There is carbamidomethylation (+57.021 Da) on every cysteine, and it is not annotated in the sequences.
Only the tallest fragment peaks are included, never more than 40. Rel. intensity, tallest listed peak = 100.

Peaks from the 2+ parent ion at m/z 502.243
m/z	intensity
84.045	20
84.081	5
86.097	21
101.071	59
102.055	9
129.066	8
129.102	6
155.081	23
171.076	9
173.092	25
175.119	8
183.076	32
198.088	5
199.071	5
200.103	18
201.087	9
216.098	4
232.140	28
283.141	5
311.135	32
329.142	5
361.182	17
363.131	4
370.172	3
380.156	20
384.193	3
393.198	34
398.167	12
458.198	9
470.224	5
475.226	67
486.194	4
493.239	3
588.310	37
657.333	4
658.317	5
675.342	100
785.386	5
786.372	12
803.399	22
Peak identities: 175.12 (y1+ +R) | 232.14 (y2+ +G) | 361.18 (y3+ +E) | 475.23 (y4+ +N) | 588.31 (y5+ +L) | 675.34 (y6+ +S) | 803.40 (y7+ +Q) | 201.09 (b2+ +EA) | 329.14 (b3+ +Q) | 458.20 (y4-NH3+) | 657.33 (y6-H2O+) | 658.32 (y6-NH3+) | 785.39 (y7-H2O+) | 786.37 (y7-NH3+) | 393.20 (y7-H2O++) | 183.08 (b2-H2O+) | 311.14 (b3-H2O+) | 398.17 (b4-H2O+) | 102.06 (a1+) | 173.09 (a2+) | 493.24 (parent-H2O++) | 198.09 (internal QS-H2O) | 200.10 (internal AQ) | 216.10 (internal QS) | 84.05 (Imm-E-H2O) | 86.10 (Imm-L/I) | 101.07 (Imm-Q)
Interpretation: EAQSLNEGR - 0.99
Modified residues: none | Calculated monoisotopic mass: 1002.4730 Da | Cleavages seen: 7 of 8 | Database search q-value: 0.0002 | Order not shown by the fragments: E1-A2

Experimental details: The biological material was derived from Methylocystis hydrogenophila. Peptides were produced with trypsin as the protease. Acquired on Q Exactive.